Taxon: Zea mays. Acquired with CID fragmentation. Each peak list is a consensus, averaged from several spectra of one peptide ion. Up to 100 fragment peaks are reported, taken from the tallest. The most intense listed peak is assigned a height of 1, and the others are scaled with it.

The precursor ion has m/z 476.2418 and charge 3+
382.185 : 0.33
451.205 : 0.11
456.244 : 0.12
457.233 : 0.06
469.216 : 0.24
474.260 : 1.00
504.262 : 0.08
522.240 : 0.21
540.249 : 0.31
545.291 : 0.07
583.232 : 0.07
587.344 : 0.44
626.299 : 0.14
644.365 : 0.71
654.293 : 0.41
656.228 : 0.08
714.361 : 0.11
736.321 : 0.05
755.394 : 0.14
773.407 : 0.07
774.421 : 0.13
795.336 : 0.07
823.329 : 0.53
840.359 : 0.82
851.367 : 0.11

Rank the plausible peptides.
MHLSANEGIEGLR, probability 98%

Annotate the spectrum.
382.185 (b3+); 451.205 (b4-H2O+); 456.244 (y4-H2O+); 457.233 (y4-NH3+); 469.216 (b4+); 474.260 (y4+); 522.240 (b5-H2O+); 540.249 (b5+); 587.344 (y5+); 626.299 (a6+); 644.365 (y6+); 654.293 (b6+); 755.394 (y7-H2O+); 773.407 (y7+); 823.329 (b8-NH3+); 840.359 (b8+)

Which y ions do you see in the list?
y4, y5, y6 and y7.

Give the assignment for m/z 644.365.
Ion y6+ is the peak at m/z 644.365: the last 6 residues (GIEGLR), charge 1+.

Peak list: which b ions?
b3, b4, b5, b6 and b8.

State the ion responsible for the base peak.
It is y4+ at m/z 474.260: the last 4 residues (EGLR), charge 1+.